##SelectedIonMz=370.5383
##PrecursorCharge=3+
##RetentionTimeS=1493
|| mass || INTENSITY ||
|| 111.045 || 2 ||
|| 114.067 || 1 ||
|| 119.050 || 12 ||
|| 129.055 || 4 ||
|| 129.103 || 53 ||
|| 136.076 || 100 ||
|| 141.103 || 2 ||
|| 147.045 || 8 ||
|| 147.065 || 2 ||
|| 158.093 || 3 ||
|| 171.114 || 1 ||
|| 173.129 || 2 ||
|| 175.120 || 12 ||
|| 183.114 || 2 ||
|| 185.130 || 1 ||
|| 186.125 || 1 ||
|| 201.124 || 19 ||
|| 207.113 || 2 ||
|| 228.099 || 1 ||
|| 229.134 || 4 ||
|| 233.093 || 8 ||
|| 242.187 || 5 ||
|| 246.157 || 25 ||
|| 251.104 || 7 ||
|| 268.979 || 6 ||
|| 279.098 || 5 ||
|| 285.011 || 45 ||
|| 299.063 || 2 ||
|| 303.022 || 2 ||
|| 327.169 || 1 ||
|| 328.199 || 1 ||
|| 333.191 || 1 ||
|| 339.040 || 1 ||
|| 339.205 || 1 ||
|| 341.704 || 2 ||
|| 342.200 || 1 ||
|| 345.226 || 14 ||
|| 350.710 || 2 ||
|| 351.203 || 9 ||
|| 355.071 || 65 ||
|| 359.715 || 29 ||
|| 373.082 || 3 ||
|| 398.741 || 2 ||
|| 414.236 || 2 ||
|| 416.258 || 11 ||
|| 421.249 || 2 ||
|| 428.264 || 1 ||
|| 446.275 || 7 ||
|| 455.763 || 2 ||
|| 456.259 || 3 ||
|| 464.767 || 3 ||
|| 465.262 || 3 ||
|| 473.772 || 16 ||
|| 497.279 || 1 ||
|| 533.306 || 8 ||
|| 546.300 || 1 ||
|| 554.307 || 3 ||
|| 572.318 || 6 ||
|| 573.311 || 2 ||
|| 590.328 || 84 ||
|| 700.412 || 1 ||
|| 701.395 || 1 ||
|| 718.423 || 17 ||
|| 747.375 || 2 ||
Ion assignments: 175.12 y1 +R | 246.16 y2 +A | 345.23 y3 +V | 446.28 y4 +T | 533.31 y5 +S | 590.33 y6 +G | 718.42 y7 +K | 359.72 y7^2+ | 416.26 y8^2+ +L | 473.77 y9^2+ +D | 279.10 b2 +YD | 158.09 y1-NH3 | 229.13 y2-NH3 | 328.20 y3-NH3 | 428.26 y4-H2O | 572.32 y6-H2O | 700.41 y7-H2O | 701.40 y7-NH3 | 350.71 y7-H2O^2+ | 351.20 y7-NH3^2+ | 464.77 y9-H2O^2+ | 465.26 y9-NH3^2+ | 747.38 b7-H2O | 251.10 a2 | 171.11 int(VA) | 173.13 int(TV-CO) | 183.11 int(TV-H2O) | 186.13 int(KG) | 201.12 int(TV) | 242.19 int(LK) | 414.24 int(DLKG) | 136.08 Imm-Y
What it could be:
1. YDLKGSTVAR (prob. 99%)
PTMs: none
Formula: C48H80N14O16
Calculated mass: 1108.5877 Da
Precursor mass error: +4.9 ppm
Explained intensity: 62%
Observed mass: 1108.593 Da

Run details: The biological material was derived from Homo sapiens. Cleaved with trypsin. Fragmentation was carried out by HCD.